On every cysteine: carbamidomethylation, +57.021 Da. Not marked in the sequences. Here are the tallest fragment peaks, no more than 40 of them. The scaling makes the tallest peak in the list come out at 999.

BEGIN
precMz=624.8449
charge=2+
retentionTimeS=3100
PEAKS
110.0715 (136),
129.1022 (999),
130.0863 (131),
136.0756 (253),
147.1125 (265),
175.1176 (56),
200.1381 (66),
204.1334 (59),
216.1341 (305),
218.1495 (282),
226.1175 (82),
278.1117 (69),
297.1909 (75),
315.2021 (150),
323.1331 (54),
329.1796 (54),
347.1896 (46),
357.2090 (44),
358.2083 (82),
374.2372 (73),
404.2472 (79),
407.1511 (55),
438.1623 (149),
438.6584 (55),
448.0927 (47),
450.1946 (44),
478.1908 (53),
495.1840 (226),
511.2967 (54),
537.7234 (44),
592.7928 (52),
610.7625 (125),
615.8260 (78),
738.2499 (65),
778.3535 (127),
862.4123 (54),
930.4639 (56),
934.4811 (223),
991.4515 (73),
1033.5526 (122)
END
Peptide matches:
- SKVTNTVDSVAK 90%
Mods: none; Mass error: +2.5 ppm; Cleavages seen: 5 of 11; Neutral mass: 1247.675 Da; Residues the ladder does not order: S1-K2, T4-D8, S9-V10
Identified fragments:
147.1125 → y1
218.1495 → y2
404.2472 → y4
934.4811 → y9
1033.5526 → y10
216.1341 → b2
315.2021 → b3
129.1022 → y1-H2O
130.0863 → y1-NH3
200.1381 → y2-H2O
297.1909 → b3-H2O

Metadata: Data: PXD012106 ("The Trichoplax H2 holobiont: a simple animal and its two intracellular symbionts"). The biological material was derived from Trichoplax sp. H2. Sample details: material: whole animals. Peptides were produced with trypsin as the protease. MS/MS on Q Exactive, fragmentation by HCD.